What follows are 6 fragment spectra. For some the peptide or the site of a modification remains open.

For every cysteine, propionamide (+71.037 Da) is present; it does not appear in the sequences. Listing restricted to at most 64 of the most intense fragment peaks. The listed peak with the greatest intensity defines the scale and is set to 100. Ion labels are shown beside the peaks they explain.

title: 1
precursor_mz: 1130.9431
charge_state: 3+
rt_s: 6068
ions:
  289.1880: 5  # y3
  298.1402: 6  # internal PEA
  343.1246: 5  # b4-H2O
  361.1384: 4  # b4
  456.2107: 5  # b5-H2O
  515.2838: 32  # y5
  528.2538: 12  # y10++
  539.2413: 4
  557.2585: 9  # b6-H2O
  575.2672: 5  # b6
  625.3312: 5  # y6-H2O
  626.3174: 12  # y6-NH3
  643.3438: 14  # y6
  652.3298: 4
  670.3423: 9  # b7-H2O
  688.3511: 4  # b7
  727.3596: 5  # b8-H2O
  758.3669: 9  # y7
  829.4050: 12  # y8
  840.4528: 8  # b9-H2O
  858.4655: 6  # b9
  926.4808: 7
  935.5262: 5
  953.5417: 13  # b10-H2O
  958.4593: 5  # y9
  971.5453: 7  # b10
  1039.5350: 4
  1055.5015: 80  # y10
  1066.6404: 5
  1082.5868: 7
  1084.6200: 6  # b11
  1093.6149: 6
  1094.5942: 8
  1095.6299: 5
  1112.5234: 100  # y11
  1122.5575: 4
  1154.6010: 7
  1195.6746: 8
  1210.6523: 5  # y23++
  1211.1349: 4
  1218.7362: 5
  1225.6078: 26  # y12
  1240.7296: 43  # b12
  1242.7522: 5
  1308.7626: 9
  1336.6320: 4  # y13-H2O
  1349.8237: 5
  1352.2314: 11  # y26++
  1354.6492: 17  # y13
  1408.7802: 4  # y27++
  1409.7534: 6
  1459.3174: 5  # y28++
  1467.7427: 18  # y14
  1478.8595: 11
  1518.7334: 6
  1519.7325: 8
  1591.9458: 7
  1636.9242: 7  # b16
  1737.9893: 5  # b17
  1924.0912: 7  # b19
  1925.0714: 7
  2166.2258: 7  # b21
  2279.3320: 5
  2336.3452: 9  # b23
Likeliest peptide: DSGTLTLGLLLRPEGLTSVLELGPEADQPEAAK
How sure: 99%
Molecular formula: C148H248N38O52
Error: +4.3 ppm
Protein: Nucleolar protein 6 (NOL6, Q9H6R4)
Neutral mass: 3389.807 Da
Order not shown by the fragments: D1-T4, G8-L9, P13-L16, S18-V19, P29-E30, A31-K33

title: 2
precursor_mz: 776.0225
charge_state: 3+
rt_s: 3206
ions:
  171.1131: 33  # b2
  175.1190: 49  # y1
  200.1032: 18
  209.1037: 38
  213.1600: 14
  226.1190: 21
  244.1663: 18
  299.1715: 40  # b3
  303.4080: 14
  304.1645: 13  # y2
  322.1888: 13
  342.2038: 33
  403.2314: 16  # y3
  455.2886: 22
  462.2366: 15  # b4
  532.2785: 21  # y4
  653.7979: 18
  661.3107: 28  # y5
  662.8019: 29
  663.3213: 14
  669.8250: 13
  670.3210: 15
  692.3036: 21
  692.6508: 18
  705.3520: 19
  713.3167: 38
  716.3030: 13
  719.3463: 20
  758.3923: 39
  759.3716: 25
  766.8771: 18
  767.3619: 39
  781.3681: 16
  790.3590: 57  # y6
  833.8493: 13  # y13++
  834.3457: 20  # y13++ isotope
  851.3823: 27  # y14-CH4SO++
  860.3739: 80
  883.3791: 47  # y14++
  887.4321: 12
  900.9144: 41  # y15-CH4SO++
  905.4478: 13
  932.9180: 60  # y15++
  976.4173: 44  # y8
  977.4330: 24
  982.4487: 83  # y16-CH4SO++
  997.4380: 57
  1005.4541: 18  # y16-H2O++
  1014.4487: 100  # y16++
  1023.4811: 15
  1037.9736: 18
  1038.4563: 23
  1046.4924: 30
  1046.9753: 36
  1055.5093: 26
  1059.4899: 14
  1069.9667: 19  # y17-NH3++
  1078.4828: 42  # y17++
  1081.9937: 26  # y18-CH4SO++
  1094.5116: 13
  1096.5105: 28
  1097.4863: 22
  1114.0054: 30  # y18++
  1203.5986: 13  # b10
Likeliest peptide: VAQYVVREEEM(+15.99)GEEEEVER
How sure: 99%
Molecular formula: C96H152N26O39S
Error: +1.1 ppm
Protein: Chromodomain-helicase-DNA-binding protein 4 (CHD4, Q14839)
Neutral mass: 2325.046 Da
Order not shown by the fragments: R7-E10, G12-E13

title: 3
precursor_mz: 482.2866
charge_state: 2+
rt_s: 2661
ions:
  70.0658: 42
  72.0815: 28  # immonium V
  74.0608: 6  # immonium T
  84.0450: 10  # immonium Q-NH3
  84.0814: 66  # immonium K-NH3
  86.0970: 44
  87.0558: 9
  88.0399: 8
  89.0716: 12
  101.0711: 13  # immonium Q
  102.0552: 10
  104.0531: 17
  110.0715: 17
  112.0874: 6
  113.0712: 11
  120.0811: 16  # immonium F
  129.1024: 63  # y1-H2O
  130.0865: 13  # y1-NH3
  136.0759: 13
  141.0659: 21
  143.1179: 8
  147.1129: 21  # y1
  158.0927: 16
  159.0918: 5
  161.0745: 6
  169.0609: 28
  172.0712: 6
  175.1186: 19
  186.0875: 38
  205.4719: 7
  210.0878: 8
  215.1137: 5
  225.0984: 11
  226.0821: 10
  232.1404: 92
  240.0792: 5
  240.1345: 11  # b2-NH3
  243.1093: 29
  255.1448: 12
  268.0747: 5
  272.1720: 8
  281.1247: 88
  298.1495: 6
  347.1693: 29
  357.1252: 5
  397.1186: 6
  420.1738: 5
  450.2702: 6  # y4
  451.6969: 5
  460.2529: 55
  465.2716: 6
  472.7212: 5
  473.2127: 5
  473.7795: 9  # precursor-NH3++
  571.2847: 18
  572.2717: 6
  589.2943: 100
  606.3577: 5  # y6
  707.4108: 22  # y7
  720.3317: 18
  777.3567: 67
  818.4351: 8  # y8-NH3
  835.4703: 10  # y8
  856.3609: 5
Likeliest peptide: KQTGVFGVK
How sure: 90%
Molecular formula: C44H74N12O12
Error: +3.9 ppm
Neutral mass: 962.559 Da
Order not shown by the fragments: G4-V5, F6-V8

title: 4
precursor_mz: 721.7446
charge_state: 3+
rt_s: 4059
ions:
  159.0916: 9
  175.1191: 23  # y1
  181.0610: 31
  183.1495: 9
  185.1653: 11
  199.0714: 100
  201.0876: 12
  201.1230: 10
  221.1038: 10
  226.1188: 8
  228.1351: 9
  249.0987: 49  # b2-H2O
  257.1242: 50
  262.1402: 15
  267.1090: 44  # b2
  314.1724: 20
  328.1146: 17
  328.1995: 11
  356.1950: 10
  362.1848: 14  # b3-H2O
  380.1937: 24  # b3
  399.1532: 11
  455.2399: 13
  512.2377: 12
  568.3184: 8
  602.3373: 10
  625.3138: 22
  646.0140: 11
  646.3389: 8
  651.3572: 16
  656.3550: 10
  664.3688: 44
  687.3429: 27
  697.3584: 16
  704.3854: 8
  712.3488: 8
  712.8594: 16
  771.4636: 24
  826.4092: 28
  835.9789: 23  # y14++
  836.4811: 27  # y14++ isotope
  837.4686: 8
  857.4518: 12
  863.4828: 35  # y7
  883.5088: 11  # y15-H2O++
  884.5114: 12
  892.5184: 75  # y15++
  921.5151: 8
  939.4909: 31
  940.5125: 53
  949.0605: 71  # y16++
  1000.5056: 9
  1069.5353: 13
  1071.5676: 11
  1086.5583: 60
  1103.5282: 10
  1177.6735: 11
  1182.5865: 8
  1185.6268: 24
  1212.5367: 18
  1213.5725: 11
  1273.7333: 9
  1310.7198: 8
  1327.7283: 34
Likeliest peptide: EHILELRPAIQPLNNHIR
How sure: 90%
Molecular formula: C96H159N31O26
Error: +2.2 ppm
Protein: Fibrillin-2 (FBN2, P35556)
Neutral mass: 2162.212 Da
Order not shown by the fragments: E1-H2, E5-Q11, P12-I17

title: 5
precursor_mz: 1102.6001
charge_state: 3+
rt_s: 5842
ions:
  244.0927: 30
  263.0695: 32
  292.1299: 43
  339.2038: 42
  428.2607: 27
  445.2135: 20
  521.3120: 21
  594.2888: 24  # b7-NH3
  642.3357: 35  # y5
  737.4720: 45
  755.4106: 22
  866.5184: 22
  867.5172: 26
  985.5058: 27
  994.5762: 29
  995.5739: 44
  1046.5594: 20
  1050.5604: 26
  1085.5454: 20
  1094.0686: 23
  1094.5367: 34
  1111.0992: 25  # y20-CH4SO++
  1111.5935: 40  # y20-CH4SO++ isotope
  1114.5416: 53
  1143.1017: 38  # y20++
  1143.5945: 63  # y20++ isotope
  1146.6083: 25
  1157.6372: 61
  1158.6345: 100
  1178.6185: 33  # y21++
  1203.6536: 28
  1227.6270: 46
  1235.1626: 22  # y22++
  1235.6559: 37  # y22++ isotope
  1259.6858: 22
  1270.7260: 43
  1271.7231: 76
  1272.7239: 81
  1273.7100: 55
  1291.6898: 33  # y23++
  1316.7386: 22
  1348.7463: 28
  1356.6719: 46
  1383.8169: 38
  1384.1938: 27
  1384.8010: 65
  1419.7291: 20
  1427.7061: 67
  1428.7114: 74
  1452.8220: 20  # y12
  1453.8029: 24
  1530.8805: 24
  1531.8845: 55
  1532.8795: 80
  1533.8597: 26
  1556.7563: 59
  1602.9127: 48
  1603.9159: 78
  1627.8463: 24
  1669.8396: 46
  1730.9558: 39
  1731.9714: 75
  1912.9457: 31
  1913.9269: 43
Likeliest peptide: GPVTNAAILLAPVSM(+15.99)LSSDFRPSLPLPHFNK
How sure: 60%
Neutral mass: 3304.778 Da

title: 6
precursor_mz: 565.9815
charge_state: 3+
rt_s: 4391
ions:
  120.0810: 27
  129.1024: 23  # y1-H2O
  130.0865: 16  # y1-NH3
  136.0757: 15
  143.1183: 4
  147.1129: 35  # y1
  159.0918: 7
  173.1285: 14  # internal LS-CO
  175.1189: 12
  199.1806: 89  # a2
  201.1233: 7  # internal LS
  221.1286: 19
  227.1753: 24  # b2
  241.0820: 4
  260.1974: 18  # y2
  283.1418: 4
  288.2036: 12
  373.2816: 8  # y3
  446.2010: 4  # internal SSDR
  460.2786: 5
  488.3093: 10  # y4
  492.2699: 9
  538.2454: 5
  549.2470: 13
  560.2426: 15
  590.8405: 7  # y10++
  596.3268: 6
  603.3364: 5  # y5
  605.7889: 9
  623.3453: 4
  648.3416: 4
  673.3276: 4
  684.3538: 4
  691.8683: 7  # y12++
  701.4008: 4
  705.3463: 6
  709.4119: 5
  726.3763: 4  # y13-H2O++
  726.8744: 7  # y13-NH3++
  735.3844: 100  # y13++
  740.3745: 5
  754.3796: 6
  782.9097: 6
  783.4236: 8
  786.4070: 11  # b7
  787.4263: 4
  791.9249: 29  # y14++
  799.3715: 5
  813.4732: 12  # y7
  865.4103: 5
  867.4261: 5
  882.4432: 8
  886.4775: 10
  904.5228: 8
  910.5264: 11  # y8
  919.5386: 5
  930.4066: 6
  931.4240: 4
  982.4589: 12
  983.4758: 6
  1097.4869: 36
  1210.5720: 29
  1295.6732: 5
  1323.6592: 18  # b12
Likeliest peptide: LLSSDRNPPIDDLIK
How sure: 99%
Molecular formula: C74H126N20O25
Error: +1.4 ppm
Neutral mass: 1694.923 Da
Order not shown by the fragments: S4-D5, R6-N7, P9-I10

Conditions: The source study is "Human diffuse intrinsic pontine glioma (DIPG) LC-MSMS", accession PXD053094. Source organism: Homo sapiens. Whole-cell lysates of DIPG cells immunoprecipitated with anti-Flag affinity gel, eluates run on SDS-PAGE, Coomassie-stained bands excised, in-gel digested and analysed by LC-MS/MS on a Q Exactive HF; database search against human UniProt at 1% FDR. Sample details: material: anti-Flag immunoprecipitate from whole-cell lysate; extract: Flag affinity pull-down, SDS-PAGE gel bands. Protease for the digest: trypsin. Which instrument and fragmentation? Q Exactive HF and HCD.